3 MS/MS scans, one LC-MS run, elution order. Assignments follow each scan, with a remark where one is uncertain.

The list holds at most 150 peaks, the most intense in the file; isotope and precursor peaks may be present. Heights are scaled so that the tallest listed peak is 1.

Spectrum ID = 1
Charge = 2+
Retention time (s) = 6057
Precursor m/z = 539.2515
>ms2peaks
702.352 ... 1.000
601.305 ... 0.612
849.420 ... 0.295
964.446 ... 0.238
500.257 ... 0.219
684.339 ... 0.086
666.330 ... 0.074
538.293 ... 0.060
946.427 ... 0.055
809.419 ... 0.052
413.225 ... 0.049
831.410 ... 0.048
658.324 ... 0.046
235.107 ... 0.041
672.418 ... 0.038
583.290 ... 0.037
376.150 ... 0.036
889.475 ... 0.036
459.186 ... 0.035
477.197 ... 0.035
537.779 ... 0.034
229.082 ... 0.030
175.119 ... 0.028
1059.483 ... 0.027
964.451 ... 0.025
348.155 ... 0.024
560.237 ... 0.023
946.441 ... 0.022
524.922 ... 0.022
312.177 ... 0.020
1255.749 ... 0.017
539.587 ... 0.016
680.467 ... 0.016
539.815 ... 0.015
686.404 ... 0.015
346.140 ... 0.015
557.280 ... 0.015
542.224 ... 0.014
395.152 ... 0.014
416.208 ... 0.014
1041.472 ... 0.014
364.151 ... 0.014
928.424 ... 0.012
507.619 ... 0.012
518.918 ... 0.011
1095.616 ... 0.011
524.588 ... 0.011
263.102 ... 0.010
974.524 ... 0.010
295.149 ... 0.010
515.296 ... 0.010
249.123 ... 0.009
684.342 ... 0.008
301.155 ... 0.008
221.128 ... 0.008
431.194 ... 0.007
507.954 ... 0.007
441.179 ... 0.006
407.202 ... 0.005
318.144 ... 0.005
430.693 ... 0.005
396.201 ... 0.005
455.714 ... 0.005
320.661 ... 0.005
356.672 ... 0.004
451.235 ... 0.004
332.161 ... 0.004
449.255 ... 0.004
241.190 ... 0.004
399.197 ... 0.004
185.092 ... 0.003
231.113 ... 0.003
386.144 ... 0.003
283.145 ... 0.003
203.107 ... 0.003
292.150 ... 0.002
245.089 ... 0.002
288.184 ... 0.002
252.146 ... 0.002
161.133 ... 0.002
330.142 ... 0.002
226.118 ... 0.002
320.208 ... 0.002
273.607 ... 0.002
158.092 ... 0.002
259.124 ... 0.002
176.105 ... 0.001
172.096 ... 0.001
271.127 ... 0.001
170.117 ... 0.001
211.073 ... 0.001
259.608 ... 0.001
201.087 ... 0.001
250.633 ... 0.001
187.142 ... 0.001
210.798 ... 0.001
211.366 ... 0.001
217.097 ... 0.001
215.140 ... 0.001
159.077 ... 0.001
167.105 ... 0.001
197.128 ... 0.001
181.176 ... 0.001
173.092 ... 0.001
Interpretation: (ac)-ADFTTSTHR [very high]
Precursor error: -0.2 ppm
Share of listed intensity explained: 79%
Bonds covered: 8 of 8
Order not shown by the fragments: none
Ion assignments: 702.352 [y6+], 601.305 [y5+], 849.420 [y7+], 964.446 [y8+], 500.257 [y4+], 684.339 [y6-H2O+], 413.225 [y3+], 831.410 [y7-H2O+], 235.107 [int(DF-CO)], 583.290 [y5-H2O+], 376.150 [b3+], 459.186 [b4-H2O+], 477.197 [b4+], 229.082 [b2+], 175.119 [y1+], 348.155 [a3+], 560.237 [b5-H2O+], 946.441 [y8-H2O+], 312.177 [y2+], 346.140 [int(DFT-H2O)], 416.208 [y7-H2O++], 364.151 [int(DFT)], 263.102 [int(DF)], 295.149 [y2-NH3+], 249.123 [int(FT)], 301.155 [y5++], 221.128 [int(FT-CO)], 396.201 [y3-NH3+], 231.113 [int(FT-H2O)], 292.150 [y5-H2O++], 158.092 [y1-NH3+], 211.073 [b2-H2O+], 201.087 [a2+], 250.633 [y4++]

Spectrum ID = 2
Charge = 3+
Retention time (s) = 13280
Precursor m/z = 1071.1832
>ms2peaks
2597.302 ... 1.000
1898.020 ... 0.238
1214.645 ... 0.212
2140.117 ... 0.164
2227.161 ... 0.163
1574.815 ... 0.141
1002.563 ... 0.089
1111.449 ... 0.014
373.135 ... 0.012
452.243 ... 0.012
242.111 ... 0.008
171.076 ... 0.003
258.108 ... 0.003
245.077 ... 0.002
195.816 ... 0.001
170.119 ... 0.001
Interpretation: (ac)-AGAEDEPSGESNQPLISSSVPDVRSSTSLPR [low]
Ion assignments: 2597.302 [y25+], 1898.020 [y18+], 1214.645 [y11+], 2140.117 [y20+], 2227.161 [y21+], 1574.815 [y15+], 1002.563 [y9+], 373.135 [int(GAED)], 452.243 [y8++], 242.111 [b3+], 171.076 [b2+], 258.108 [int(GAE)], 245.077 [int(ED)]

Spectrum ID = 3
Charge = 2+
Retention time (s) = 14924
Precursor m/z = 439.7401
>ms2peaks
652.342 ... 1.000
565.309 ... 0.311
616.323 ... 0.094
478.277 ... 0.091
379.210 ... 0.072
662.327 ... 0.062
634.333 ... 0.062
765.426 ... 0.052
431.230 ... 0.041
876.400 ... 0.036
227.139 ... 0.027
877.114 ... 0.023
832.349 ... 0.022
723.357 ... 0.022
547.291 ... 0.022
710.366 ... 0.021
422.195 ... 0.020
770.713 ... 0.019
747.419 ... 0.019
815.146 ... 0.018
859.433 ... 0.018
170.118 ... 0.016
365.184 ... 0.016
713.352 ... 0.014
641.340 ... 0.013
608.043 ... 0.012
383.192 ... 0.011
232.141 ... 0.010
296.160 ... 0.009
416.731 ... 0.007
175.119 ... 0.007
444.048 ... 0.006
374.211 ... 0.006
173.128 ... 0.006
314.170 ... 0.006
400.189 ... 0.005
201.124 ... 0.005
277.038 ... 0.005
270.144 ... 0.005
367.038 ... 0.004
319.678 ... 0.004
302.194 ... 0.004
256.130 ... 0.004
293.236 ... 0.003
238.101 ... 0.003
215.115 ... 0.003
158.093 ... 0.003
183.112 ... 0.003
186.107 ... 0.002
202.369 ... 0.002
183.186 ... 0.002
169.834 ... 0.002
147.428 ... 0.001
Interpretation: (ac)-ALSSVFGR [very high]
Precursor error: -0.1 ppm
Share of listed intensity explained: 77%
Bonds covered: 7 of 7
Order not shown by the fragments: none
Ion assignments: 652.342 [y6+], 565.309 [y5+], 478.277 [y4+], 379.210 [y3+], 634.333 [y6-H2O+], 765.426 [y7+], 431.230 [precursor-NH3++], 227.139 [b2+], 747.419 [y7-H2O+], 383.192 [b4-H2O+], 232.141 [y2+], 296.160 [b3-H2O+], 175.119 [y1+], 374.211 [y7-H2O++], 173.128 [int(LS-CO)], 314.170 [b3+], 201.124 [int(LS)], 215.115 [y2-NH3+], 158.093 [y1-NH3+], 183.112 [int(LS-H2O)]

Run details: Sample origin: Physcomitrium patens. Digest: trypsin. The instrument used was LTQ Orbitrap Velos.